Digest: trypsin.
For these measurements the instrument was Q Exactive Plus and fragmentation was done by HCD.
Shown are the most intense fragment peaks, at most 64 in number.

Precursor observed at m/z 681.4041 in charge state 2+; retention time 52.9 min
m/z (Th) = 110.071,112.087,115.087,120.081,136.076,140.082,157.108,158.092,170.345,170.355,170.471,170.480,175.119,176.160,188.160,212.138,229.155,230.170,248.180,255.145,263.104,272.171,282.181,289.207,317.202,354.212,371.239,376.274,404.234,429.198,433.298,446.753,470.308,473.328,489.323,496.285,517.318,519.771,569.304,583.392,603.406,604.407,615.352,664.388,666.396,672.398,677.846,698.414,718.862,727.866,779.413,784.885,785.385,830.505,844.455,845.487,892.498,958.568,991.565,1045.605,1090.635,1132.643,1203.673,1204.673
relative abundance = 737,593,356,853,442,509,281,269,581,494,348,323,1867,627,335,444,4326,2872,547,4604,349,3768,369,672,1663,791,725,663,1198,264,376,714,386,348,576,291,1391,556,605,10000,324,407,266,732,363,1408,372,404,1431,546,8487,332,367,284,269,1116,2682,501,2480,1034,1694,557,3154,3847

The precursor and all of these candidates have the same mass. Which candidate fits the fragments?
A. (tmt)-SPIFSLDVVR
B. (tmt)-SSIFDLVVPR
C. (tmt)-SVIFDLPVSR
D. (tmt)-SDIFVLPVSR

The answer is B.

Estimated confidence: 0.99
Marked peaks: imm R-NH3 at 112.087, imm F at 120.081, y1-H2O at 157.108, y1-NH3 at 158.092, y1 at 175.119, tag ion at 230.170, y2-NH3 at 255.145, internal FD at 263.104, y2 at 272.171, a1 at 289.207, b1 at 317.202, y3-NH3 at 354.212, y3 at 371.239, b2 at 404.234, y4 at 470.308, a3 at 489.323, b3 at 517.318, y5 at 583.392, b4 at 664.388, parent-H2O^2 at 672.398, y6 at 698.414, b5 at 779.413, y7 at 845.487, b6 at 892.498, y8 at 958.568, b7 at 991.565, y9 at 1045.605, b8 at 1090.635